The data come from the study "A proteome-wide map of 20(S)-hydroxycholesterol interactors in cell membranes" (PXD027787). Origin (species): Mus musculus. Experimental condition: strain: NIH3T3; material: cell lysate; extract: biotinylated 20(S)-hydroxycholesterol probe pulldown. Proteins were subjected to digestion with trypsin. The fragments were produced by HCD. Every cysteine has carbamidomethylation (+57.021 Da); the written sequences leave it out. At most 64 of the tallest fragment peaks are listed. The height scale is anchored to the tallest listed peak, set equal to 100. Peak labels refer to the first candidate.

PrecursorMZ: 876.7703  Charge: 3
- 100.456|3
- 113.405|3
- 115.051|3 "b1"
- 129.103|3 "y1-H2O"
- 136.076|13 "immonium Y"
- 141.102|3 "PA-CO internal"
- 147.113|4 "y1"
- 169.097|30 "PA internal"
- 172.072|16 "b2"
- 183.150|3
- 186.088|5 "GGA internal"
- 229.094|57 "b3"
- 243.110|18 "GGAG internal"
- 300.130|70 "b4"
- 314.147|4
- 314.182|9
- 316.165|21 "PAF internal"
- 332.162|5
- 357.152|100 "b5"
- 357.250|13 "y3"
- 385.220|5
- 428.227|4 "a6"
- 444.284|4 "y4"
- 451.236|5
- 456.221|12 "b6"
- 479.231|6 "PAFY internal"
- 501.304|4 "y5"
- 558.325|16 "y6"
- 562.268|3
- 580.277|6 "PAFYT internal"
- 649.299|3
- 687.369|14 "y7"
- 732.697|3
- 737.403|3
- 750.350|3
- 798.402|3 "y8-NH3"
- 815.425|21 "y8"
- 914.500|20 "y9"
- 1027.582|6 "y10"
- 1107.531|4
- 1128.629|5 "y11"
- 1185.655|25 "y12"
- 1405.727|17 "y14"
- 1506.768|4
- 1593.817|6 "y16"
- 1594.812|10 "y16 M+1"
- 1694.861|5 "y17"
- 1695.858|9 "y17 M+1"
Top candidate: (carb)-AGGAGVPAFYTSTGYGTLVQEGGSPIK
Match confidence: 90%
PTMs: carbamylation on the N-terminus; Chemical formula: C117H178N30O39; Calculated monoisotopic mass: 2627.2867 Da; Mass error: +0.9 ppm; Bonds covered: 20 of 26; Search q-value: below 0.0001; Source protein: Succinyl-CoA:3-ketoacid coenzyme A transferase 1, mitochondrial (Oxct1, Q9D0K2); Protein's organism: Mus musculus; Order not shown by the fragments: P7-Y10, S12-T13, G14-Y15, P25-I26